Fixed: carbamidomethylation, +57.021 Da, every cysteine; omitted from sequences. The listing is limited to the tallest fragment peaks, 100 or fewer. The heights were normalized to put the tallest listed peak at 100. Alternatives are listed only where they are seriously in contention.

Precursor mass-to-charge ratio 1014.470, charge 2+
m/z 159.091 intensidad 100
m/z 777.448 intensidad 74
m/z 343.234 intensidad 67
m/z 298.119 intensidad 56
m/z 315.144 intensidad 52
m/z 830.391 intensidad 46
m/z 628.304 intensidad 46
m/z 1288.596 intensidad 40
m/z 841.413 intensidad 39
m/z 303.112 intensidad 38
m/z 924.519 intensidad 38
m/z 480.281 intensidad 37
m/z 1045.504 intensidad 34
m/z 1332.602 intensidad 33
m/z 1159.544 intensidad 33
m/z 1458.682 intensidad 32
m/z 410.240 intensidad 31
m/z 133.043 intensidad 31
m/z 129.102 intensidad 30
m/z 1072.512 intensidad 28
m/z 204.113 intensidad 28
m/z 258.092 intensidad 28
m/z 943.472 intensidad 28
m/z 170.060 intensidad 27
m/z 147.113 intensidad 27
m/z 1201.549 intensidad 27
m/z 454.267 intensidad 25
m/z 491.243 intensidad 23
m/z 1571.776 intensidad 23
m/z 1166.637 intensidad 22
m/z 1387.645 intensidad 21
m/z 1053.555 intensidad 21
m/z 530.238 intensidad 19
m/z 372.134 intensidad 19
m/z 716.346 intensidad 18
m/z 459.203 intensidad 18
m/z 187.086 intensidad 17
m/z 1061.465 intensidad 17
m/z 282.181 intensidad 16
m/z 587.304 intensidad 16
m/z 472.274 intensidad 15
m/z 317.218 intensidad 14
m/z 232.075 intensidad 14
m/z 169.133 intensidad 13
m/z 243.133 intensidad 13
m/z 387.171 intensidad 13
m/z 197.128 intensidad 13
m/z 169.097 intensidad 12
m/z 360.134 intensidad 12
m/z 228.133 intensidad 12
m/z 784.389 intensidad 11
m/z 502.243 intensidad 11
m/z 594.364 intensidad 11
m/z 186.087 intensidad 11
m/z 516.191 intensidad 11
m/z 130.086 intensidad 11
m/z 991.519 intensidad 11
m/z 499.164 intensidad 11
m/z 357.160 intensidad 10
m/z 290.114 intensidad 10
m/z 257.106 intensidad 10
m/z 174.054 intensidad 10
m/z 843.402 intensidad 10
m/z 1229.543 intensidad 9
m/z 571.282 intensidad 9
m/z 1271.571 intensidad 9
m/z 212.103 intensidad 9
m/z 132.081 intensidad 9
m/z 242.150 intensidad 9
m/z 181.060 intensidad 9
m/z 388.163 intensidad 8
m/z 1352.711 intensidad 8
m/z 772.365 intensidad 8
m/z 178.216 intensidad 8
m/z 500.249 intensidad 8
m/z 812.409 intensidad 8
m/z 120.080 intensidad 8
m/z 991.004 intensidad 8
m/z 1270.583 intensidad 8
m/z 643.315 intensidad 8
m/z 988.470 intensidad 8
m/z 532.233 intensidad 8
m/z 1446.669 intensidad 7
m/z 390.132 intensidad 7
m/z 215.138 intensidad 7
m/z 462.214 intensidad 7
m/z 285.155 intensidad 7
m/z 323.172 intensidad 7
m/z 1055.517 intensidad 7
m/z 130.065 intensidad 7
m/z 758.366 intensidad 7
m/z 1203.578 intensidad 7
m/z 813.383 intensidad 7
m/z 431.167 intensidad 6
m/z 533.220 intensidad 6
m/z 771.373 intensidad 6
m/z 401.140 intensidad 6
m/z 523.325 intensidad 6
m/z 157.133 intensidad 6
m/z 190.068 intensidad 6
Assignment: CPNSGCWLEFPSIYGLK [99%]
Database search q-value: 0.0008 | Measured neutral mass: 2026.925 Da
Peaks accounted for:
ion	m/z
imm(F)	120.080
y1-H2O	129.102
y1-NH3	130.086
a1	133.043
y1	147.113
imm(W)	159.091
b2	258.092
y3	317.218
b3	372.134
y4	480.281
b5-NH3	499.164
b5	516.191
y7	777.448
y8	924.519
y9	1053.555
y10	1166.637
y11	1352.711

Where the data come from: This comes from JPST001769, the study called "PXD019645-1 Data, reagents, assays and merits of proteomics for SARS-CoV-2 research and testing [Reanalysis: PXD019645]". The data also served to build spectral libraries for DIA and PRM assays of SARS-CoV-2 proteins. Digestion was done with trypsin. Acquired on Orbitrap Fusion Lumos.